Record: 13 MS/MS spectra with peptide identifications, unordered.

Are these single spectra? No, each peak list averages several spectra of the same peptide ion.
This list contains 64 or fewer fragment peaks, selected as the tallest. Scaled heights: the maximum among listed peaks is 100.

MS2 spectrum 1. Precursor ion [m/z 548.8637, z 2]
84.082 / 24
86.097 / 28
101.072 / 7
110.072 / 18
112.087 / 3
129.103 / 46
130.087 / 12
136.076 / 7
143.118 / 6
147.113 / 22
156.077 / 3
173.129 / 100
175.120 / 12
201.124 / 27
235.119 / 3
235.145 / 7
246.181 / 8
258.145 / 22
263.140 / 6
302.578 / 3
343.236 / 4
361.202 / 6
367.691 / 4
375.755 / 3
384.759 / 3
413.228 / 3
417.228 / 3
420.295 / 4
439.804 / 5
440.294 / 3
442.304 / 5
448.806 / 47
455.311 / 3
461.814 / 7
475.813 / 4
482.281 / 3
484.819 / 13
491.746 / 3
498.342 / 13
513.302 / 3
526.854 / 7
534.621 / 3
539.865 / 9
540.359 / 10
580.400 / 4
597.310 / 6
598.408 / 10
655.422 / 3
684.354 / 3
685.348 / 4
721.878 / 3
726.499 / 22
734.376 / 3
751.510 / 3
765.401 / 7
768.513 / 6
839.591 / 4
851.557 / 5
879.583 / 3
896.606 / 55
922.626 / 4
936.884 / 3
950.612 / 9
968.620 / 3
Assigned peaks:
  147.113 y1
  246.181 y2
  442.304 y4
  598.408 y5
  726.499 y6
  839.591 y7
  420.295 y7(2+)
  896.606 y8
  448.806 y8(2+)
  498.342 y9(2+)
  201.124 b2
  258.145 b3
  655.422 b6
  851.557 b8
  950.612 b9
  475.813 b9(2+)
  129.103 y1-H2O
  130.087 y1-NH3
  879.583 y8-NH3
  440.294 y8-NH3(2+)
  173.129 a2
  922.626 a9
  539.865 parent-H2O(2+)
  540.359 parent-NH3(2+)
  455.311 int. GIKR
  84.082 immonium K-NH3
  86.097 immonium L/I
  112.087 immonium R-NH3
Rank 1: TVGIKRPVVK
ID confidence: confident

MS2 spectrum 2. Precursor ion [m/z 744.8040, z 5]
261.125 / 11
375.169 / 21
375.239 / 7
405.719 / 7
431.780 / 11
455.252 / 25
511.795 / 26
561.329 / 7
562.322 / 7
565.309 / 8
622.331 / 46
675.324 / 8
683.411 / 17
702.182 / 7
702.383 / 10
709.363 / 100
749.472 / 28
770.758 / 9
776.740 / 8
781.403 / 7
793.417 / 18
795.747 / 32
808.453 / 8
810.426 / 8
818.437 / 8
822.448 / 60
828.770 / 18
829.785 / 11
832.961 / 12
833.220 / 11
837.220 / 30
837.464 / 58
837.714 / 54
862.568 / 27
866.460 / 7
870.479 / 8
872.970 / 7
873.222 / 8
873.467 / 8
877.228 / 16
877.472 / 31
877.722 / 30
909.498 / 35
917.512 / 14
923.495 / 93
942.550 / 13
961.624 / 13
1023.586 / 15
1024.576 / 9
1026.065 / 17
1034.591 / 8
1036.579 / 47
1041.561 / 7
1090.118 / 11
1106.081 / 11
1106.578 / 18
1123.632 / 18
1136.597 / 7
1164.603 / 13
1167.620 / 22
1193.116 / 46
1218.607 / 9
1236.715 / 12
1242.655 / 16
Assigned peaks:
  565.309 y4
  622.331 y5
  709.363 y6
  822.448 y7
  923.495 y8
  1036.579 y9
  1167.620 y10
  1164.603 y21(2+)
  776.740 y21(3+)
  1193.116 y22(2+)
  795.747 y22(3+)
  1242.655 y23(2+)
  828.770 y23(3+)
  866.460 y24(3+)
  375.169 b3
  1123.632 b10
  562.322 b10(2+)
  1236.715 b11
  810.426 b7-H2O
  405.719 b7-H2O(2+)
  837.464 b17-H2O(2+)
Rank 1: TLC[Carbamidomethyl]PSLRPVVIVGGGGQMGRLFEKMLTLSGYQVR
ID confidence: probable

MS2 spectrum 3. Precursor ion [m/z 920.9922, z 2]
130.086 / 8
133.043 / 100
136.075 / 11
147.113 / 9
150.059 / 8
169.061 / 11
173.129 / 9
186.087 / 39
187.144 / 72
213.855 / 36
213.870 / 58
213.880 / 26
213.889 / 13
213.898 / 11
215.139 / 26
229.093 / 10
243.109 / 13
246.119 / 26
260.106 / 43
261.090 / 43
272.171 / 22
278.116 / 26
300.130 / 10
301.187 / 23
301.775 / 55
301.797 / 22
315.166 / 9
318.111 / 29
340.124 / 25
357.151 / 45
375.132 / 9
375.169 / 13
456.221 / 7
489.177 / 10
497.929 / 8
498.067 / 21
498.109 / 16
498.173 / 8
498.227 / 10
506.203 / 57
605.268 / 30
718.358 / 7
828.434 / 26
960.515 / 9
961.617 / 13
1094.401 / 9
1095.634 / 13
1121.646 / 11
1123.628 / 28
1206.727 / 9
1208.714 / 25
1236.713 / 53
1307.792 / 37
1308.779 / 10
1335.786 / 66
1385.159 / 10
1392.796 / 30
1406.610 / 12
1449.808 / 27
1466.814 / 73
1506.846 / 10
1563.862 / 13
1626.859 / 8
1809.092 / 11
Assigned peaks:
  150.059 y1
  278.116 y2
  506.203 y6
  605.268 y7
  718.358 y8
  1466.814 y15
  1626.859 y16
  215.139 b2
  375.169 b3
  828.434 b7
  1123.628 b10
  1236.713 b11
  1335.786 b12
  1392.796 b13
  1449.808 b14
  1506.846 b15
  1563.862 b16
  260.106 y2-H2O
  261.090 y2-NH3
  318.111 y3-NH3
  375.132 y4-NH3
  489.177 y6-NH3
  357.151 b3-H2O
  187.144 a2
  1095.634 a10
  1208.714 a11
  1307.792 a12
  186.087 int. GQ
  229.093 int. GGGG
  243.109 int. GGQ
  300.130 int. GGGQ
  133.043 immonium C(cam)
  1308.779 a12+i
Rank 1: TLC[Carbamidomethyl]PSLRPVVIVGGGGQM
ID confidence: confident

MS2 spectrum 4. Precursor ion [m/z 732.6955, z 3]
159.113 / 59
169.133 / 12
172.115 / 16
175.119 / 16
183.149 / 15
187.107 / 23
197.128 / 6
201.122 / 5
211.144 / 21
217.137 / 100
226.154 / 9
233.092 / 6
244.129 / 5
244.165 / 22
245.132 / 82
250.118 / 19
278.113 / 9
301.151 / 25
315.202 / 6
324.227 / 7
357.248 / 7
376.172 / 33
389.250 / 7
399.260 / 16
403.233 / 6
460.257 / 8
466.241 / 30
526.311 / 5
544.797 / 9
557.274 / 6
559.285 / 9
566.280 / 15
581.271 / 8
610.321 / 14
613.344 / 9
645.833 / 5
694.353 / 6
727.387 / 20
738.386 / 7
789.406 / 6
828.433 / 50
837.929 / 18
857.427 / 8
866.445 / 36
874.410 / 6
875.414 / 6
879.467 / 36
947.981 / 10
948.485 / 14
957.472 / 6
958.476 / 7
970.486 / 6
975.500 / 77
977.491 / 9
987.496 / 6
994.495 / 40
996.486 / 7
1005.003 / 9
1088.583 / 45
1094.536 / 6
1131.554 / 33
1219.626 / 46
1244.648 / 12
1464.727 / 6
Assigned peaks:
  175.119 y1
  466.241 y3
  581.271 y4
  694.353 y5
  879.467 y7
  994.495 y8
  1131.554 y9
  566.280 y9(2+)
  1244.648 y10
  1464.727 y12
  837.929 y14(2+)
  866.445 y15(2+)
  947.981 y16(2+)
  187.107 b2
  557.274 y9-H2O(2+)
  996.486 y17-H2O(2+)
  159.113 a2
  301.151 int. N[Deamidated]GK
  948.485 y16(2+)+i
Rank 1: SVN[Deamidated]YGPLGYIHN[Deamidated]GKIDYQR
ID confidence: confident

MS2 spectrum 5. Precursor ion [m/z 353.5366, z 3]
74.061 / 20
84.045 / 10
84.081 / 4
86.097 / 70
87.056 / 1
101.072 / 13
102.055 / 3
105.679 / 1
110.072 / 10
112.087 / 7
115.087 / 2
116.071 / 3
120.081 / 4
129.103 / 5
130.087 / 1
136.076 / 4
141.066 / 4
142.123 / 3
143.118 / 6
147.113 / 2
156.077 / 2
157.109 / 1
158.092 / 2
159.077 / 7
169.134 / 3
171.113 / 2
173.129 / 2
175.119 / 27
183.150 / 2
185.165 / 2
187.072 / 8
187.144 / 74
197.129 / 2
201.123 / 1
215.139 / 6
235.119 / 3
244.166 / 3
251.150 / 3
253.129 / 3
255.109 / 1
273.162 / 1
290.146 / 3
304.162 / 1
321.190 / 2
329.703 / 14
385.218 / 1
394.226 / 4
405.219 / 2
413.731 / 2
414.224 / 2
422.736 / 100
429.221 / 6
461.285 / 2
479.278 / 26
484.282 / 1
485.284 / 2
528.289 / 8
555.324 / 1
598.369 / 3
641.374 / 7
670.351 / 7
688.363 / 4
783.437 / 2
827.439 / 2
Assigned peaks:
  175.119 y1
  290.146 y2
  273.162 y4(2+)
  329.703 y5(2+)
  394.226 y6(2+)
  422.736 y7(2+)
  479.278 y8(2+)
  215.139 b2
  157.109 y1-H2O
  158.092 y1-NH3
  429.221 y3-NH3
  528.289 y4-NH3
  641.374 y5-NH3
  321.190 y5-NH3(2+)
  827.439 y7-NH3
  413.731 y7-H2O(2+)
  414.224 y7-NH3(2+)
  197.129 b2-H2O
  74.061 a1
  187.144 a2
  244.166 a3
  143.118 int. LG-CO
  159.077 int. GE-CO
  171.113 int. LG
  187.072 int. GE
  484.282 int. LVRD
  84.045 immonium E-H2O
  86.097 immonium L/I
  102.055 immonium E
  112.087 immonium R-NH3
Rank 1: TLGELVRDR
ID confidence: confident

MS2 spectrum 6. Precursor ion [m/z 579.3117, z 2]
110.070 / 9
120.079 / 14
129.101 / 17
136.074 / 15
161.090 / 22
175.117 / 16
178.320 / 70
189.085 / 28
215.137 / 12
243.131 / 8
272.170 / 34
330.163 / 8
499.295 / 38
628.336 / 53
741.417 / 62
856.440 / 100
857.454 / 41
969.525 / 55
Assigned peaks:
  175.117 y1
  272.170 y2
  499.295 y4
  628.336 y5
  741.417 y6
  856.440 y7
  969.525 y8
  189.085 b2
  161.090 a2
  215.137 int. TL
  243.131 int. LE
  330.163 int. TLD
  857.454 y7+i
Rank 1: STLDLENLPR
ID confidence: confident

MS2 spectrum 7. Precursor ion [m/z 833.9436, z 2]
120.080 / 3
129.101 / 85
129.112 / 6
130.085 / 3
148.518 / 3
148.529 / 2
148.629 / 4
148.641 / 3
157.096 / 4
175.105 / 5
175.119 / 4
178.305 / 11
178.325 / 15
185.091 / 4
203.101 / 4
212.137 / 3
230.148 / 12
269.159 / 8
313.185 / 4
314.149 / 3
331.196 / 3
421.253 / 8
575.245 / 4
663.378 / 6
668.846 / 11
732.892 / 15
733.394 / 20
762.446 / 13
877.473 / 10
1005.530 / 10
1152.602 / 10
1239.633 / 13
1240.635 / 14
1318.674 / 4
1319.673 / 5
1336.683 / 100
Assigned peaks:
  175.119 y1
  421.253 y3
  663.378 y5
  762.446 y6
  877.473 y7
  1005.530 y8
  1152.602 y9
  1239.633 y10
  1336.683 y11
  668.846 y11(2+)
  732.892 y12(2+)
  203.101 b2
  331.196 b3
  1318.674 y11-H2O
  185.091 b2-H2O
  313.185 b3-H2O
  175.105 a2
  212.137 int. TK-H2O
  230.148 int. TK
  575.245 int. PSFQD
  120.080 immonium F
  129.112 immonium R
  733.394 y12(2+)+i
  1240.635 y10+i
  1319.673 y11-H2O+i
Rank 1: TTKPSFQDVLEFVR
ID confidence: confident

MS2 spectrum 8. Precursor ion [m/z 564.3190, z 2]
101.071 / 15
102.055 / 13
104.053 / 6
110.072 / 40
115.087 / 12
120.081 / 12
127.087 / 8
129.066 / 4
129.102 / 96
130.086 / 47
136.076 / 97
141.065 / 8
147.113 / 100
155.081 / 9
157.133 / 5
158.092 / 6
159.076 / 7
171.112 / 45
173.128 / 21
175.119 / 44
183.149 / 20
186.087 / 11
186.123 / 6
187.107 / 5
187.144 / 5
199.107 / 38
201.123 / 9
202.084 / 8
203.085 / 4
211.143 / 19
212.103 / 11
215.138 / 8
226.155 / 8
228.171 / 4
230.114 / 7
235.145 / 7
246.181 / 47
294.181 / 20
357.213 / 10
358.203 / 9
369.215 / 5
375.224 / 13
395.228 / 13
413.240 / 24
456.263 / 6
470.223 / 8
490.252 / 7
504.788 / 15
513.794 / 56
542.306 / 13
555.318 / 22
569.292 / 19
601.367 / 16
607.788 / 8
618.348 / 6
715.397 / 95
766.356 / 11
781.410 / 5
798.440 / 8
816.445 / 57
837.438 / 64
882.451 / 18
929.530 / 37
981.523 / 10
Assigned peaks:
  147.113 y1
  246.181 y2
  375.224 y3
  490.252 y4
  618.348 y5
  715.397 y6
  358.203 y6(2+)
  816.445 y7
  929.530 y8
  513.794 y9(2+)
  199.107 b2
  413.240 b4
  882.451 b8
  981.523 b9
  129.102 y1-H2O
  130.086 y1-NH3
  228.171 y2-H2O
  357.213 y3-H2O
  798.440 y7-H2O
  456.263 y8-H2O(2+)
  504.788 y9-H2O(2+)
  294.181 b3-H2O
  395.228 b4-H2O
  171.112 a2
  555.318 parent-H2O(2+)
  183.149 int. PL-CO
  187.144 int. LT-CO
  211.143 int. PL
  215.138 int. LT
  226.155 int. PK
  470.223 int. PKDE
  569.292 int. PKDEV
  102.055 immonium E
Rank 1: TPLTPKDEVK
ID confidence: confident

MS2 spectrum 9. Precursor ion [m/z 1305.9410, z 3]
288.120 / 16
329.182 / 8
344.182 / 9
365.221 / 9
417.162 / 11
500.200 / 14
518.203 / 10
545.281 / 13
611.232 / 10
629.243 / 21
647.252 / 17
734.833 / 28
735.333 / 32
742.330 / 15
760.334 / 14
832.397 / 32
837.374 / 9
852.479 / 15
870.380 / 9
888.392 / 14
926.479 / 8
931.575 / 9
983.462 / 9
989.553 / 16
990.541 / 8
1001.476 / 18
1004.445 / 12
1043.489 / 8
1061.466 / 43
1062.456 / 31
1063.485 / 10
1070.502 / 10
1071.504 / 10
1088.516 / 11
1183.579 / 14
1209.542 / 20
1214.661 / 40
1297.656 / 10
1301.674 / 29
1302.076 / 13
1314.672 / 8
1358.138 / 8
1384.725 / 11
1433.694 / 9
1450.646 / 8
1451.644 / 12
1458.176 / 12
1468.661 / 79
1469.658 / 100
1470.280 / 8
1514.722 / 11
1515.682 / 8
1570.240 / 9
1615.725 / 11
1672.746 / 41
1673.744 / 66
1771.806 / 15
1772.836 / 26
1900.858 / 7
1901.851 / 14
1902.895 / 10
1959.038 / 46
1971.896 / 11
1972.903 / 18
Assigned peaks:
  545.281 y4
  832.397 y7
  1004.445 y9
  1061.466 y10
  1468.661 y13
  734.833 y13(2+)
  1615.725 y14
  1672.746 y15
  1771.806 y16
  1900.858 y17
  1971.896 y18
  1358.138 y25(2+)
  1458.176 y27(2+)
  1514.722 y28(2+)
  288.120 b3
  417.162 b4
  518.203 b5
  647.252 b6
  760.334 b7
  888.392 b8
  1001.476 b9
  1088.516 b10
  1314.672 b12
  1450.646 y13-H2O
  1451.644 y13-NH3
  1570.240 y29-NH3(2+)
  500.200 b5-H2O
  629.243 b6-H2O
  742.330 b7-H2O
  870.380 b8-H2O
  983.462 b9-H2O
  1070.502 b10-H2O
  1071.504 b10-NH3
  1183.579 b11-H2O
  1297.656 b12-NH3
  329.182 int. QLS
  344.182 int. TEL
  735.333 y13(2+)+i
  1062.456 y10+i
  1469.658 y13+i
  1673.744 y15+i
  1772.836 y16+i
  1901.851 y17+i
  1972.903 y18+i
Rank 1: TGEETELQLSLLGSQ[Deamidated]DEIAEVGFPYFGGDGTEHFNK
ID confidence: probable
Also possible: TGEETELQLSLLGSQDEIAEVGFPYFGGDGTEHFN[Deamidated]K (unlikely)
Same sequence; the site is what is uncertain.

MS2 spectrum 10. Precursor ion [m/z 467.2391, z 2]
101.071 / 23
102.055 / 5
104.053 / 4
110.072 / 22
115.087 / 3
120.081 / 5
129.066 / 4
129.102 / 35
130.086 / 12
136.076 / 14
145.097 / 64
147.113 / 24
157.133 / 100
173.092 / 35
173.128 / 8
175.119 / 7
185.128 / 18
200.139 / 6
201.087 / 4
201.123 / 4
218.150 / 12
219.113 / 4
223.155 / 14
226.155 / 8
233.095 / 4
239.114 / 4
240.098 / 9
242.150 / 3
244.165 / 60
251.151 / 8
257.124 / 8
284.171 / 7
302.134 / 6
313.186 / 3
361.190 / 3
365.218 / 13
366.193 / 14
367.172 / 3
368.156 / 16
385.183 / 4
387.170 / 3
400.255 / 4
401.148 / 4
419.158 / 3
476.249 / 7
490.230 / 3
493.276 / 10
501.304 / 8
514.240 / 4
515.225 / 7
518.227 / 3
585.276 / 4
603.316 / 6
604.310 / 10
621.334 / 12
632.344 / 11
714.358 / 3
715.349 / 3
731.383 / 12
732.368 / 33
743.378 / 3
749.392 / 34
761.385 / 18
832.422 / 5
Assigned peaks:
  147.113 y1
  244.165 y2
  400.255 y4
  501.304 y5
  632.344 y6
  761.385 y7
  832.422 y8
  173.092 b2
  302.134 b3
  129.102 y1-H2O
  130.086 y1-NH3
  226.155 y2-H2O
  242.150 y5-H2O(2+)
  743.378 y7-H2O
  145.097 a2
  419.158 int. EMTG
  102.055 immonium E
  104.053 immonium M
Rank 1: TAEMTGVPK
ID confidence: confident

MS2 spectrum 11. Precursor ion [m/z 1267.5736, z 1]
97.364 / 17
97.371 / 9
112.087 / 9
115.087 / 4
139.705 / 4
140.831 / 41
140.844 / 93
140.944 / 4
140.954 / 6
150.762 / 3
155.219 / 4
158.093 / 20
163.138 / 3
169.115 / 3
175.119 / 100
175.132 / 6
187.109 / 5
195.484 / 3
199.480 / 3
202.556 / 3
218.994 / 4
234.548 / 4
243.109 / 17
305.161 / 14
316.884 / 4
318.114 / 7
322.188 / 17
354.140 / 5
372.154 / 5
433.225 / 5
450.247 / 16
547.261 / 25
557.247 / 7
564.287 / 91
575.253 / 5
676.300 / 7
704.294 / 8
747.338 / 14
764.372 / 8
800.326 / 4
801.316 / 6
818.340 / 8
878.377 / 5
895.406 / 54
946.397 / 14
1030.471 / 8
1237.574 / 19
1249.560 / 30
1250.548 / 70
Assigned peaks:
  175.119 y1
  322.188 y2
  450.247 y3
  564.287 y4
  764.372 y6
  895.406 y7
  187.109 b2
  575.253 b6
  704.294 b7
  818.340 b8
  946.397 b9
  676.300 y5-NH3
  747.338 y6-NH3
  878.377 y7-NH3
  557.247 b6-H2O
  800.326 b8-H2O
  801.316 b8-NH3
  547.261 a6
  1249.560 parent-H2O
  1250.548 parent-NH3
  243.109 int. NQ
  318.114 int. GEM
  354.140 int. ENQ-H2O
  372.154 int. ENQ
  112.087 immonium R-NH3
Rank 1: SVGEMAENQFR
ID confidence: confident

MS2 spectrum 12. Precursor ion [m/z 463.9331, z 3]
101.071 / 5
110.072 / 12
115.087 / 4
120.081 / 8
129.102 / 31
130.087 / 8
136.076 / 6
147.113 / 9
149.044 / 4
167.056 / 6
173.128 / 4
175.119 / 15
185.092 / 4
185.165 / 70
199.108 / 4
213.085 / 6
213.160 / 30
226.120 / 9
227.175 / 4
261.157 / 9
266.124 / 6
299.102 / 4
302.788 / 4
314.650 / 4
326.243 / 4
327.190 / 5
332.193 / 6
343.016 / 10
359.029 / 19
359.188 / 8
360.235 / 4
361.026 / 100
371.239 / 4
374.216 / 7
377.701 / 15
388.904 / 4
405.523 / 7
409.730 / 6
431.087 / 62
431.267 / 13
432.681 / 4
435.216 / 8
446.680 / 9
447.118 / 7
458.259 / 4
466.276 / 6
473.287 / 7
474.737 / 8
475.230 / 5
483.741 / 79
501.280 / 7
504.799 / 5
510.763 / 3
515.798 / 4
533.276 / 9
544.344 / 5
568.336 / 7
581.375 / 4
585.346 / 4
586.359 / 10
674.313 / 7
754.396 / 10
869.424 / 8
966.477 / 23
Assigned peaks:
  147.113 y1
  261.157 y2
  332.193 y3
  431.267 y4
  544.344 y5
  501.280 b4
  129.102 y1-H2O
  130.087 y1-NH3
  473.287 a4
  458.259 parent-NH3(3+)
  120.081 immonium F
Rank 1: SREKPTFLVANK
ID confidence: probable

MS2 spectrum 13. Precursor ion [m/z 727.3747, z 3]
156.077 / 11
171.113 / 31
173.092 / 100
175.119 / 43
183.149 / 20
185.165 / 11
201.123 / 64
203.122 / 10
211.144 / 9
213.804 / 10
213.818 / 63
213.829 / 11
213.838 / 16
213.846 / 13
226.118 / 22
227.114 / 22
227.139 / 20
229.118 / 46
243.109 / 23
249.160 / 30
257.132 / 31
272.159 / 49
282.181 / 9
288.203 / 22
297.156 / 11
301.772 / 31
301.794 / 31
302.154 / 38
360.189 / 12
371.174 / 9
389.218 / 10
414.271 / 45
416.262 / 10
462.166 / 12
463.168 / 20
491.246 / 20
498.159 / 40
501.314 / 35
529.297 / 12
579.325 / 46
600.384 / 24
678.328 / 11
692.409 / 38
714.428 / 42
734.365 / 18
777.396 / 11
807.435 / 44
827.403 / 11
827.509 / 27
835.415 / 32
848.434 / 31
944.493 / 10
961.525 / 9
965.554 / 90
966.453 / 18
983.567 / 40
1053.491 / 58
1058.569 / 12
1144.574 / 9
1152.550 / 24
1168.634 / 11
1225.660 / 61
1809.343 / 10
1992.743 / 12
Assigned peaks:
  175.119 y1
  416.262 y4
  579.325 y5
  692.409 y6
  807.435 y7
  944.493 y8
  1144.574 y10
  173.092 b2
  272.159 b3
Rank 1: TAVLQDHGTLAEHDIYIAGR
ID confidence: probable

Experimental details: The sample was obtained from Escherichia coli. For these spectra the fragmentation method was HCD.